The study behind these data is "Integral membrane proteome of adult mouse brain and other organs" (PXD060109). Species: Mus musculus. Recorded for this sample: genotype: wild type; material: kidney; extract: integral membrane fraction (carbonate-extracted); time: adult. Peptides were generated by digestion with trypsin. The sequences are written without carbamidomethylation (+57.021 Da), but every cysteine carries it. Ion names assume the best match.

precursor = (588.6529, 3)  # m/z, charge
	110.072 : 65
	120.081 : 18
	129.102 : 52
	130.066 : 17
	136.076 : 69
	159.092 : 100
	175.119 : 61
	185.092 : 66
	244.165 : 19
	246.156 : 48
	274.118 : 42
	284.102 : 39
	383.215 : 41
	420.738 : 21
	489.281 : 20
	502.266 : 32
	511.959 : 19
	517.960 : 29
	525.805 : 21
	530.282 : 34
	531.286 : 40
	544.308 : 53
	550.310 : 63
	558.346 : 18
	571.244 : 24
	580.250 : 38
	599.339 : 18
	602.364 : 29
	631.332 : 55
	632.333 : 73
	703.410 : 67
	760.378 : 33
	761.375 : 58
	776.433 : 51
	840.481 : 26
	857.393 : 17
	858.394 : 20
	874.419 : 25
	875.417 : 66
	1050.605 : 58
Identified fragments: 110.07: immonium H, 120.08: immonium F, 175.12: y1, 185.09: a2, 420.74: y7++, 489.28: y4, 502.27: internal PEKF, 517.96: y13+++, 525.81: y9++, 550.31: y14+++, 599.34: y10++, 602.36: y5, 703.41: y6, 776.43: y13++, 840.48: y7, 1050.61: y9
Candidate: DPPEKFPLHTINTVR
Probability correct: 99%
Calculated mass: 1762.9366 Da | Error: +0.1 ppm | Share of listed intensity explained: 39% | Backbone bonds with an ion: 9 of 14 | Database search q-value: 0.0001 | Stretches of unproven order: P3-K5, P7-L8, N12-V14